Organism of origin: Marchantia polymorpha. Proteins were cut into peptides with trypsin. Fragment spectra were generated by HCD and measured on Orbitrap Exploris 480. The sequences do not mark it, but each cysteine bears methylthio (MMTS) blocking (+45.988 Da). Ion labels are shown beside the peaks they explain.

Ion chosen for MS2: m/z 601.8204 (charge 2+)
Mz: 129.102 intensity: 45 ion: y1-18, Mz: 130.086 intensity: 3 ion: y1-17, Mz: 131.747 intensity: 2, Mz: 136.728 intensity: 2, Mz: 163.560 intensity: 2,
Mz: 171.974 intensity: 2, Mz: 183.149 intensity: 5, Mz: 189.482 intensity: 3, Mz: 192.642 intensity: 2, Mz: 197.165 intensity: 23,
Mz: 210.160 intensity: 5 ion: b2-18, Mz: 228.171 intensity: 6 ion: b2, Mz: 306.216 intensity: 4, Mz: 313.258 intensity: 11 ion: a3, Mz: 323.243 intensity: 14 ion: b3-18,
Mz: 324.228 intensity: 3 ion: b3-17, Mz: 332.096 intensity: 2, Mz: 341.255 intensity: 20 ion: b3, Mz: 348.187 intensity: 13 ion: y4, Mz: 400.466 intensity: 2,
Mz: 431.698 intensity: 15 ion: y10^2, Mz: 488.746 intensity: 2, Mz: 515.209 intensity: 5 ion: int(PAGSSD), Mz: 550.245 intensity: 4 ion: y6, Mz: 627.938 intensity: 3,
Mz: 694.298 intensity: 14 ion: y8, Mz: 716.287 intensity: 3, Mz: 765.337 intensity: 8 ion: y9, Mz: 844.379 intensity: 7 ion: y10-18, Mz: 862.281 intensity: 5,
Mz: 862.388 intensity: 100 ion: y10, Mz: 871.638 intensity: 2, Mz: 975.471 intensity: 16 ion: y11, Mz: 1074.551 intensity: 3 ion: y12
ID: KVIPAGSSDGGSK
Confidence: very strong
Monoisotopic mass: 1201.6303 Da
Precursor mass error: -3.3 ppm
Explained intensity: 81%
Bonds covered: 7 of 12
Measured neutral mass: 1201.626 Da
Specificity: one end was not made by the enzyme